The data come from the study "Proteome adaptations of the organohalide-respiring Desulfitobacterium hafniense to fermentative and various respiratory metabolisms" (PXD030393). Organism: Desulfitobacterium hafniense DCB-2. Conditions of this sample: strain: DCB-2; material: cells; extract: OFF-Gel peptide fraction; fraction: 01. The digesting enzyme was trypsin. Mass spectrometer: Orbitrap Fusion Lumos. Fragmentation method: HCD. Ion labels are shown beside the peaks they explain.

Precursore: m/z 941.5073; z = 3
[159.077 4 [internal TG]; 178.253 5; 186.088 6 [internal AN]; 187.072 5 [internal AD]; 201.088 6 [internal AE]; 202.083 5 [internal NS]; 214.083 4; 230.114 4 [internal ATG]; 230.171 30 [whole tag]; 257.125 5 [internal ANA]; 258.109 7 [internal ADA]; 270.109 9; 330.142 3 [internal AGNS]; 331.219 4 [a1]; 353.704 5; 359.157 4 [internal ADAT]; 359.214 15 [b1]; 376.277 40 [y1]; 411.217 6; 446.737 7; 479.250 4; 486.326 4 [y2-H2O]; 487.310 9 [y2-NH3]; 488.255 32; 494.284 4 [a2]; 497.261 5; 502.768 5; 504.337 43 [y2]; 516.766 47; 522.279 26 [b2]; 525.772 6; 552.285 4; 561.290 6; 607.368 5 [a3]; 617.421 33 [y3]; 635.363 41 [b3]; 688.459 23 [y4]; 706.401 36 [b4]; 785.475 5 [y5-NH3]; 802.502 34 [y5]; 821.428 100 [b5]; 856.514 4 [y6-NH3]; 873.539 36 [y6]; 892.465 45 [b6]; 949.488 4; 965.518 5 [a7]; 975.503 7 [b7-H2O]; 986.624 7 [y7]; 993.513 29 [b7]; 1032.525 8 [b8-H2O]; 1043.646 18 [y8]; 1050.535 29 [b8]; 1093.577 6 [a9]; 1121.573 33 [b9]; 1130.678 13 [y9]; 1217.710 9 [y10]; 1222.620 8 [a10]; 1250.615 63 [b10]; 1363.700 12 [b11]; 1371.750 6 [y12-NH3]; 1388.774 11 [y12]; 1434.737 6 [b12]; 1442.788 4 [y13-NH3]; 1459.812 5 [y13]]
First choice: (+229.16)-EYLADATGAEIAGNSSGLANALQK(+229.16) - 99%
Modified residues: a TMT 6/10/11-plex tag on the N-terminus and a TMT 6/10/11-plex tag on K24
Molecular formula: C116[13C]8H202N30[15N]2O42
Precursor error: +4.9 ppm
Matched intensity: 85%
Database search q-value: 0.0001
Protein: Protease HtpX homolog (htpX, B8G2E4)
Residues: 209-232
Taxon: Desulfitobacterium hafniense
Residues the ladder does not order: G13-N14